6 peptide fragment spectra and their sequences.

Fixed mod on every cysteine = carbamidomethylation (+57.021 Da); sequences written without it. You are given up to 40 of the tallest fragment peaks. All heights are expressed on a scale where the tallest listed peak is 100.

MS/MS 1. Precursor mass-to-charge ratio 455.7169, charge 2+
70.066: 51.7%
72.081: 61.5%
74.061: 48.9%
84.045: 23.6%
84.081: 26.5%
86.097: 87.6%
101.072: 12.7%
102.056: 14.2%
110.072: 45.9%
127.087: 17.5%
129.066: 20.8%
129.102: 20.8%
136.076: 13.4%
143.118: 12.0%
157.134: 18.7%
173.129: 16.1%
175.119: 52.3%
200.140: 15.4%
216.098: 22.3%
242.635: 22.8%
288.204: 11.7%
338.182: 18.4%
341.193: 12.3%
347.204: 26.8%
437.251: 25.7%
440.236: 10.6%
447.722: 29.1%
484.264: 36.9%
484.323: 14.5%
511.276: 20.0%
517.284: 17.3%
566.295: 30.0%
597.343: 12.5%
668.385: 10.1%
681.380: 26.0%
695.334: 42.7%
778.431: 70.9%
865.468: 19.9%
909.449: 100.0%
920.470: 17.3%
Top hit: TNEEVYR, almost certain, 99%
Formula: C38H59N11O15
Theoretical neutral mass: 909.4192 Da
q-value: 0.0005
Measured neutral mass: 909.419 Da
Residues whose order the peaks leave open: T1-N2
What each peak is:
70.066: 51.7% [unassigned]
72.081: 61.5% [imm. V]
74.061: 48.9% [a1]
84.045: 23.6% [imm. E-H2O]
84.081: 26.5% [unassigned]
86.097: 87.6% [unassigned]
101.072: 12.7% [unassigned]
102.056: 14.2% [imm. E]
110.072: 45.9% [unassigned]
127.087: 17.5% [unassigned]
129.066: 20.8% [unassigned]
129.102: 20.8% [unassigned]
136.076: 13.4% [imm. Y]
143.118: 12.0% [unassigned]
157.134: 18.7% [unassigned]
173.129: 16.1% [unassigned]
175.119: 52.3% [y1]
200.140: 15.4% [unassigned]
216.098: 22.3% [b2]
242.635: 22.8% [unassigned]
288.204: 11.7% [unassigned]
338.182: 18.4% [y2]
341.193: 12.3% [unassigned]
347.204: 26.8% [unassigned]
437.251: 25.7% [y3]
440.236: 10.6% [unassigned]
447.722: 29.1% [unassigned]
484.264: 36.9% [unassigned]
484.323: 14.5% [unassigned]
511.276: 20.0% [unassigned]
517.284: 17.3% [unassigned]
566.295: 30.0% [y4]
597.343: 12.5% [unassigned]
668.385: 10.1% [unassigned]
681.380: 26.0% [unassigned]
695.334: 42.7% [y5]
778.431: 70.9% [unassigned]
865.468: 19.9% [unassigned]
909.449: 100.0% [unassigned]
920.470: 17.3% [unassigned]

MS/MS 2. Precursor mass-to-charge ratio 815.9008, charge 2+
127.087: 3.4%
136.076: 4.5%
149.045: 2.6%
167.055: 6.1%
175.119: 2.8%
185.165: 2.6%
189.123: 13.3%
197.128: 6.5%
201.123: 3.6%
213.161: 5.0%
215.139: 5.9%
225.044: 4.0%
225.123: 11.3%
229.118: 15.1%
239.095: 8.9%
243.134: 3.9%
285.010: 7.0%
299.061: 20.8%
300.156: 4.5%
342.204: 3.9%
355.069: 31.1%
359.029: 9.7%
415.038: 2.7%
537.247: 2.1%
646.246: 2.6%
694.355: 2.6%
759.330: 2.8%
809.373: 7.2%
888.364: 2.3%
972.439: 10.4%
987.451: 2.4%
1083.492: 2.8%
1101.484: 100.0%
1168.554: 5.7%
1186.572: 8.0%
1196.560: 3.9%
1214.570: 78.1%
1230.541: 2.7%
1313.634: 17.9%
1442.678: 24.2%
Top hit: GGVEITHDYEIVELG, almost certain, 99%
Formula: C72H111N17O26
Theoretical neutral mass: 1629.7886 Da
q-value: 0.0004
Measured neutral mass: 1629.787 Da
Residues whose order the peaks leave open: G1-H7, L14-G15
What each peak is:
127.087: 3.4% [unassigned]
136.076: 4.5% [imm. Y]
149.045: 2.6% [unassigned]
167.055: 6.1% [unassigned]
175.119: 2.8% [unassigned]
185.165: 2.6% [int IV-CO]
189.123: 13.3% [y2]
197.128: 6.5% [int IT-H2O]
201.123: 3.6% [int VE-CO]
213.161: 5.0% [int IV]
215.139: 5.9% [int IT]
225.044: 4.0% [unassigned]
225.123: 11.3% [int EI-H2O]
229.118: 15.1% [int VE]
239.095: 8.9% [unassigned]
243.134: 3.9% [int EI]
285.010: 7.0% [unassigned]
299.061: 20.8% [unassigned]
300.156: 4.5% [y3-H2O]
342.204: 3.9% [int VEI]
355.069: 31.1% [unassigned]
359.029: 9.7% [unassigned]
415.038: 2.7% [unassigned]
537.247: 2.1% [unassigned]
646.246: 2.6% [unassigned]
694.355: 2.6% [b7]
759.330: 2.8% [unassigned]
809.373: 7.2% [b8]
888.364: 2.3% [unassigned]
972.439: 10.4% [b9]
987.451: 2.4% [unassigned]
1083.492: 2.8% [unassigned]
1101.484: 100.0% [b10]
1168.554: 5.7% [unassigned]
1186.572: 8.0% [a11]
1196.560: 3.9% [b11-H2O]
1214.570: 78.1% [b11]
1230.541: 2.7% [unassigned]
1313.634: 17.9% [b12]
1442.678: 24.2% [b13]

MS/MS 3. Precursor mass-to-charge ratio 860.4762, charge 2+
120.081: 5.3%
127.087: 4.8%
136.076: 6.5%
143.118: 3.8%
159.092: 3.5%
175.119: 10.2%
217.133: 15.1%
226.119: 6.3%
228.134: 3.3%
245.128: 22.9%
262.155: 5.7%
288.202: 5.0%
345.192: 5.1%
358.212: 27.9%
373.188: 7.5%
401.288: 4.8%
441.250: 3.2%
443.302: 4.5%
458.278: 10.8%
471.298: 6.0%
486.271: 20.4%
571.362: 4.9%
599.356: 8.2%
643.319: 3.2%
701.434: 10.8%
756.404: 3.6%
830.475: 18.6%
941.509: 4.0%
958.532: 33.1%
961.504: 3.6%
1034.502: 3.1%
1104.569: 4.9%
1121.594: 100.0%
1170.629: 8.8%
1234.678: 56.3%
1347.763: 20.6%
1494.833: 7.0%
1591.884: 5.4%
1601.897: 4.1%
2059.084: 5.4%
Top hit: GAPFLIYQESNVIIR, almost certain, 99%
Formula: C80H126N20O22
Theoretical neutral mass: 1718.9356 Da
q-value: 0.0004
Measured neutral mass: 1718.938 Da
Residues whose order the peaks leave open: G1-A2, S10-V12
What each peak is:
120.081: 5.3% [imm. F]
127.087: 4.8% [unassigned]
136.076: 6.5% [imm. Y]
143.118: 3.8% [unassigned]
159.092: 3.5% [unassigned]
175.119: 10.2% [y1]
217.133: 15.1% [int PF-CO]
226.119: 6.3% [b3]
228.134: 3.3% [unassigned]
245.128: 22.9% [int PF]
262.155: 5.7% [unassigned]
288.202: 5.0% [y2]
345.192: 5.1% [a4]
358.212: 27.9% [int PFL]
373.188: 7.5% [b4]
401.288: 4.8% [y3]
441.250: 3.2% [unassigned]
443.302: 4.5% [unassigned]
458.278: 10.8% [a5]
471.298: 6.0% [int PFLI]
486.271: 20.4% [b5]
571.362: 4.9% [a6]
599.356: 8.2% [b6]
643.319: 3.2% [unassigned]
701.434: 10.8% [y6]
756.404: 3.6% [unassigned]
830.475: 18.6% [y7]
941.509: 4.0% [y8-NH3]
958.532: 33.1% [y8]
961.504: 3.6% [unassigned]
1034.502: 3.1% [unassigned]
1104.569: 4.9% [y9-NH3]
1121.594: 100.0% [y9]
1170.629: 8.8% [unassigned]
1234.678: 56.3% [y10]
1347.763: 20.6% [y11]
1494.833: 7.0% [y12]
1591.884: 5.4% [y13]
1601.897: 4.1% [unassigned]
2059.084: 5.4% [unassigned]

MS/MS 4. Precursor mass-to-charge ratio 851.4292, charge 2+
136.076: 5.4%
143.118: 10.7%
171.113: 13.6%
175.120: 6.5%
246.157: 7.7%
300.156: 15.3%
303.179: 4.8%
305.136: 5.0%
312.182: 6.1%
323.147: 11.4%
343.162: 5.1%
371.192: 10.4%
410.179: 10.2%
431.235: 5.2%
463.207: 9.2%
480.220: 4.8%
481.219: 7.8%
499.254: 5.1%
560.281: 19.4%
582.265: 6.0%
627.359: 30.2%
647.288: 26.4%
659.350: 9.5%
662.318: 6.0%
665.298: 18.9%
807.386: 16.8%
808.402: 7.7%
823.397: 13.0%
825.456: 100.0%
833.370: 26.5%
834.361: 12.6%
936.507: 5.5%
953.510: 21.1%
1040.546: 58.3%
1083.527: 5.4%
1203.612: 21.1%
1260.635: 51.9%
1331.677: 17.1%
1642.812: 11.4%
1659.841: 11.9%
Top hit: AVEAAGYSQPTPVQQR, almost certain, 99%
Formula: C73H116N22O25
Theoretical neutral mass: 1700.8482 Da
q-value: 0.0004
Measured neutral mass: 1700.844 Da
Residues whose order the peaks leave open: A1-V2, P10-T11, P12-V13
What each peak is:
136.076: 5.4% [imm. Y]
143.118: 10.7% [a2]
171.113: 13.6% [b2]
175.120: 6.5% [y1]
246.157: 7.7% [unassigned]
300.156: 15.3% [b3]
303.179: 4.8% [y2]
305.136: 5.0% [unassigned]
312.182: 6.1% [unassigned]
323.147: 11.4% [unassigned]
343.162: 5.1% [unassigned]
371.192: 10.4% [b4]
410.179: 10.2% [unassigned]
431.235: 5.2% [y3]
463.207: 9.2% [unassigned]
480.220: 4.8% [unassigned]
481.219: 7.8% [unassigned]
499.254: 5.1% [b6]
560.281: 19.4% [unassigned]
582.265: 6.0% [unassigned]
627.359: 30.2% [y5]
647.288: 26.4% [unassigned]
659.350: 9.5% [unassigned]
662.318: 6.0% [b7]
665.298: 18.9% [unassigned]
807.386: 16.8% [y15-NH3²⁺]
808.402: 7.7% [unassigned]
823.397: 13.0% [unassigned]
825.456: 100.0% [y7]
833.370: 26.5% [unassigned]
834.361: 12.6% [unassigned]
936.507: 5.5% [y8-NH3]
953.510: 21.1% [y8]
1040.546: 58.3% [y9]
1083.527: 5.4% [unassigned]
1203.612: 21.1% [y10]
1260.635: 51.9% [y11]
1331.677: 17.1% [y12]
1642.812: 11.4% [unassigned]
1659.841: 11.9% [unassigned]

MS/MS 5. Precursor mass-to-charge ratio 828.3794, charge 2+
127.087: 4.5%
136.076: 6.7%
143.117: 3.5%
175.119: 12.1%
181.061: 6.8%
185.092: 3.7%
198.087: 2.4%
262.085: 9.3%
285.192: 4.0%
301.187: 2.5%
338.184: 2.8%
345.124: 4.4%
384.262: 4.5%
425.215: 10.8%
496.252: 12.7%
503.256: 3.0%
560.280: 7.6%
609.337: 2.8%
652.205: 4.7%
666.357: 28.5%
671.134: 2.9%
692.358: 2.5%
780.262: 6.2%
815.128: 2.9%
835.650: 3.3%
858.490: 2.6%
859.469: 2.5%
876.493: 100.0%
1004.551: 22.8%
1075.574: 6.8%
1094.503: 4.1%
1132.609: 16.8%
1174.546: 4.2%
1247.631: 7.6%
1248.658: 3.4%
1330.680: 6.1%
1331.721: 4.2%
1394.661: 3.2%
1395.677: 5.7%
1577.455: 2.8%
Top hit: NM[+15.9949]M[+15.9949]DGAQPIGLASYR, almost certain, 99%
Formula: C68H110N20O24S2
Theoretical neutral mass: 1654.7443 Da
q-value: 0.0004
Measured neutral mass: 1654.744 Da
Residues whose order the peaks leave open: N1-M2, P8-I9
What each peak is:
127.087: 4.5% [unassigned]
136.076: 6.7% [imm. Y]
143.117: 3.5% [unassigned]
175.119: 12.1% [y1]
181.061: 6.8% [unassigned]
185.092: 3.7% [unassigned]
198.087: 2.4% [b2-CH4SO]
262.085: 9.3% [b2]
285.192: 4.0% [unassigned]
301.187: 2.5% [unassigned]
338.184: 2.8% [y2]
345.124: 4.4% [b3-CH4SO]
384.262: 4.5% [unassigned]
425.215: 10.8% [y3]
496.252: 12.7% [y4]
503.256: 3.0% [unassigned]
560.280: 7.6% [unassigned]
609.337: 2.8% [y5]
652.205: 4.7% [b6]
666.357: 28.5% [y6]
671.134: 2.9% [unassigned]
692.358: 2.5% [unassigned]
780.262: 6.2% [b7]
815.128: 2.9% [unassigned]
835.650: 3.3% [unassigned]
858.490: 2.6% [y8-H2O]
859.469: 2.5% [y8-NH3]
876.493: 100.0% [y8]
1004.551: 22.8% [y9]
1075.574: 6.8% [y10]
1094.503: 4.1% [unassigned]
1132.609: 16.8% [y11]
1174.546: 4.2% [unassigned]
1247.631: 7.6% [y12]
1248.658: 3.4% [unassigned]
1330.680: 6.1% [y13-CH4SO]
1331.721: 4.2% [unassigned]
1394.661: 3.2% [y13]
1395.677: 5.7% [unassigned]
1577.455: 2.8% [unassigned]

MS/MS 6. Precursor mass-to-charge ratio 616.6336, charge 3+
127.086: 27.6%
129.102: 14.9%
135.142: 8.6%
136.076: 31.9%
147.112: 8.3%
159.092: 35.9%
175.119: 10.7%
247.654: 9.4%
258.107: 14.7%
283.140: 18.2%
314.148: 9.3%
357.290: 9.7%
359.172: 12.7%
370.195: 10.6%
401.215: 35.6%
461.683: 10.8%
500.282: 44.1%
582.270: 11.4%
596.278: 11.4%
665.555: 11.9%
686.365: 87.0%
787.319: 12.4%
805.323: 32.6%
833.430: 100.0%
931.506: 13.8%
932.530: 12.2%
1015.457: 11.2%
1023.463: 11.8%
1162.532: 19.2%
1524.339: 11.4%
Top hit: GAHGFGYDPLFWVPER, highly likely, 90%
Formula: C89H118N22O22
Theoretical neutral mass: 1846.8791 Da
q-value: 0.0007
Measured neutral mass: 1846.879 Da
Residues whose order the peaks leave open: G1-D8, P9-L10, P14-E15
What each peak is:
127.086: 27.6% [unassigned]
129.102: 14.9% [unassigned]
135.142: 8.6% [unassigned]
136.076: 31.9% [imm. Y]
147.112: 8.3% [unassigned]
159.092: 35.9% [imm. W]
175.119: 10.7% [y1]
247.654: 9.4% [unassigned]
258.107: 14.7% [unassigned]
283.140: 18.2% [unassigned]
314.148: 9.3% [unassigned]
357.290: 9.7% [unassigned]
359.172: 12.7% [unassigned]
370.195: 10.6% [unassigned]
401.215: 35.6% [y3]
461.683: 10.8% [unassigned]
500.282: 44.1% [y4]
582.270: 11.4% [unassigned]
596.278: 11.4% [unassigned]
665.555: 11.9% [unassigned]
686.365: 87.0% [y5]
787.319: 12.4% [b8-H2O]
805.323: 32.6% [b8]
833.430: 100.0% [y6]
931.506: 13.8% [unassigned]
932.530: 12.2% [unassigned]
1015.457: 11.2% [b10]
1023.463: 11.8% [unassigned]
1162.532: 19.2% [b11]
1524.339: 11.4% [unassigned]

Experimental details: In terms of species, the sample is from Pseudomonas aeruginosa BWHPSA046. Target proteins of the cyclophostin/cyclipostin analog inhibitor probe CyC32yne were captured from a total lysate of Pseudomonas aeruginosa PAO1 by click-chemistry activity-based protein profiling. Probe-treated lysate was compared with a DMSO control lysate by label-free proteomics. Cleavage enzyme: trypsin. What were the spectra measured on? Q Exactive Plus. Where isotope peaks gave a fragment's charge, it was converted to its singly charged m/z.